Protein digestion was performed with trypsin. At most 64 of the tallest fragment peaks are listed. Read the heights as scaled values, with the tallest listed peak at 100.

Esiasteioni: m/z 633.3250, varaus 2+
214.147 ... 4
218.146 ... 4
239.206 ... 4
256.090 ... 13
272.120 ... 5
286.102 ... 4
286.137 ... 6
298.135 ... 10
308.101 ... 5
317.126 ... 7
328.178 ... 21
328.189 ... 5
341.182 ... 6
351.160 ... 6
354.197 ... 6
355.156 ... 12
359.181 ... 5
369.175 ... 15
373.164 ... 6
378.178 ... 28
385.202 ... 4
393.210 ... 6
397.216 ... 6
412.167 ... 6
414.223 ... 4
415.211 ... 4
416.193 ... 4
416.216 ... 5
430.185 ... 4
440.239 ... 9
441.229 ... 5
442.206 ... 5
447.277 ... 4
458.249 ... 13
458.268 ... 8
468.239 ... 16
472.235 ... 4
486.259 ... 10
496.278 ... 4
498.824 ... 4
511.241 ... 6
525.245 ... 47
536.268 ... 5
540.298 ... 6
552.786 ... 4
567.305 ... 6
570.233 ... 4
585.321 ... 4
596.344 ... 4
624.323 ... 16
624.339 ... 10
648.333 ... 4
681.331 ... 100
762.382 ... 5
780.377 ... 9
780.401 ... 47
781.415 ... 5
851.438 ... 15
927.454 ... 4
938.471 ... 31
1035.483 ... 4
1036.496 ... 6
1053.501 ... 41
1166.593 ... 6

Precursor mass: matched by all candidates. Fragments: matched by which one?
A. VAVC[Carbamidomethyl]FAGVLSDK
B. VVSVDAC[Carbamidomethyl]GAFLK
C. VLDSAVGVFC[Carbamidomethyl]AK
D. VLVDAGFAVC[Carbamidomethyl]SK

The peptide is VLDSAVGVFC[Carbamidomethyl]AK (C). Matched b and y ions: 1 for A, 1 for B, 14 for C and 2 for D.

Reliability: 99%
Fragment ions:
m/z 218.146: y2
m/z 378.178: y3
m/z 525.245: y4
m/z 624.323: y5
m/z 681.331: y6
m/z 780.401: y7
m/z 851.438: y8
m/z 938.471: y9
m/z 1053.501: y10
m/z 1166.593: y11
m/z 328.189: b3
m/z 415.211: b4
m/z 486.259: b5
m/z 585.321: b6
m/z 1035.483: y10-H2O
m/z 1036.496: y10-NH3
m/z 397.216: b4-H2O
m/z 468.239: b5-H2O
m/z 567.305: b6-H2O
m/z 624.339: b7-H2O